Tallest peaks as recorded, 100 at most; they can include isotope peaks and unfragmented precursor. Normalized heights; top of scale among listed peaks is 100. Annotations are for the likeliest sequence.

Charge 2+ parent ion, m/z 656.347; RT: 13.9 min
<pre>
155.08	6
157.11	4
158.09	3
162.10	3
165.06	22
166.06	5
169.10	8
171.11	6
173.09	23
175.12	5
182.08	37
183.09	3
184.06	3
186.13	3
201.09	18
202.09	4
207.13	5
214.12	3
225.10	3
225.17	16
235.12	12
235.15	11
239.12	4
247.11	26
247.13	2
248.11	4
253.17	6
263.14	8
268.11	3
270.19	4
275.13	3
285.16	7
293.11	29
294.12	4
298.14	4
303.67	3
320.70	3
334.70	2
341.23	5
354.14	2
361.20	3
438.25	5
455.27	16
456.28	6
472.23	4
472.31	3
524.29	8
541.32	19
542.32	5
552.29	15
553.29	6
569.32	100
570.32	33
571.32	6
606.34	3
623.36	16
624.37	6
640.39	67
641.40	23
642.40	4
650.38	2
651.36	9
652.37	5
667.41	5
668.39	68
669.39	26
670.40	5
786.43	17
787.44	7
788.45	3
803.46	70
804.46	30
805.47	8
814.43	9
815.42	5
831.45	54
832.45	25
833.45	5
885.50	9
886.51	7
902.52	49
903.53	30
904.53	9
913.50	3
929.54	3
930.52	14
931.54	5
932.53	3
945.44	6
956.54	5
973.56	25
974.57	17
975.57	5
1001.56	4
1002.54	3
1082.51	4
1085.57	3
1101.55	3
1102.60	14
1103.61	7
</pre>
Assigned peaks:
182.08: y1
183.09: y1 13C
253.17: b2-NH3
270.19: b2
285.16: b5++
293.11: y2-H2O
294.12: y2-H2O 13C
334.70: b6++
341.23: b3
438.25: b4-NH3
455.27: b4
456.28: b4 13C
541.32: a5
542.32: a5 13C
552.29: b5-NH3
553.29: b5-NH3 13C
569.32: b5
570.32: b5 13C
571.32: b5 13C2
640.39: a6
641.40: a6 13C
642.40: a6 13C2
650.38: b6-H2O
651.36: b6-NH3
652.37: b6-NH3 13C
668.39: b6
669.39: b6 13C
670.40: b6 13C2
803.46: a7
804.46: a7 13C
814.43: b7-NH3
815.42: b7-NH3 13C
831.45: b7
832.45: b7 13C
833.45: b7 13C2
902.52: a8
903.53: a8 13C
904.53: a8 13C2
913.50: b8-NH3
930.52: b8
973.56: a9
974.57: a9 13C
975.57: a9 13C2
1001.56: b9
Candidates:
- RIANNVYVAEY	confident
Calculated monoisotopic mass: 1310.6619 Da | Explained intensity: 70% | Cleavages seen: 9 of 10 | Measured neutral mass: 1310.679 Da | Peptide ends: one end was not made by the enzyme | Residues whose order the peaks leave open: R1-I2

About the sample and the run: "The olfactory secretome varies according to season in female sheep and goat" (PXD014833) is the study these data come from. Species listed for the study: Capra hircus and Ovis aries. The protein sample was treated with trypsin for digestion. MS used: Q Exactive.